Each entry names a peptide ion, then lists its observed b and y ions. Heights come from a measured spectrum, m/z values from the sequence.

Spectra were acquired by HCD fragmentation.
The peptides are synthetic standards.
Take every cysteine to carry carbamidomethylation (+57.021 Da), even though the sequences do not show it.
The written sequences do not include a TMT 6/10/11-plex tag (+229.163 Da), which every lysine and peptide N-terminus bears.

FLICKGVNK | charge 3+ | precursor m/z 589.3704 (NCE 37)
'376.276','24' "y1+"
'377.239','45' "b1+"
'490.319','64' "y2+"
'502.337','15' "y5++"
'560.851','14' "b5++"
'582.352','41' "y6++"
'589.362','999' "b6++"
'603.407','24' "b3+"
'638.896','43' "b7++"
'646.409','31' "y4+"
'695.436','42' "y8++"
'763.437','6' "b4+"
'1003.666','2' "y5+"
'1163.697','4' "y6+"
'1177.717','1' "b6+"
'1276.781','1' "y7+"

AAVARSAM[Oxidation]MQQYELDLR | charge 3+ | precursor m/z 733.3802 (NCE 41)
'175.119','240' "y1+"
'288.203','999' "y2+"
'301.207','60' "b1+"
'349.729','30' "b5++"
'372.244','60' "b2+"
'403.230','30' "y3+"
'428.764','10' "b7++"
'471.313','90' "b3+"
'502.281','10' "b8++"
'516.314','30' "y4+"
'542.350','60' "b4+"
'631.831','20' "b10++"
'645.357','30' "y5+"
'695.860','30' "b11++"
'808.420','30' "y6+"
'936.479','20' "y7+"
'1064.537','10' "y8+"
'1195.578','10' "y9+"

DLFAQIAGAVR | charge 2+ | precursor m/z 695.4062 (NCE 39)
'175.119','799' "y1+"
'274.187','60' "y2+"
'345.197','999' "b1+"
'402.246','110' "y4+"
'458.281','420' "b2+"
'473.283','140' "y5+"
'586.367','120' "y6+"
'605.350','410' "b3+"
'676.387','340' "b4+"
'714.426','130' "y7+"
'785.463','250' "y8+"
'804.445','659' "b5+"
'917.529','150' "b6+"
'932.531','240' "y9+"
'988.567','100' "b7+"
'1045.615','480' "y10+"
'1116.625','100' "b9+"
'1215.693','60' "b10+"

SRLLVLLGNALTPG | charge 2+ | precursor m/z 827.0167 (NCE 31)
'173.092','440' "y2+"
'274.140','160' "y3+"
'512.858','40' "b7++"
'541.368','20' "b8++"
'598.390','230' "b9++"
'633.908','679' "b10++"
'690.450','599' "b11++"
'699.471','10' "b4+"
'740.974','999' "b12++"
'789.501','10' "b13++"
'798.540','30' "b5+"
'911.624','30' "b6+"
'1024.708','40' "b7+"
'1081.729','20' "b8+"
'1195.772','30' "b9+"
'1266.810','60' "b10+"
'1379.894','90' "b11+"
'1480.941','130' "b12+"

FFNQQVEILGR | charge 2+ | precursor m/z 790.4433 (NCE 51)
'175.119','559' "y1+"
'232.140','180' "y2+"
'345.224','120' "y3+"
'377.239','999' "b1+"
'458.309','150' "y4+"
'524.307','539' "b2+"
'587.351','40' "y5+"
'638.350','480' "b3+"
'686.420','30' "y6+"
'766.409','250' "b4+"
'814.478','10' "y7+"
'894.467','130' "b5+"
'993.536','10' "b6+"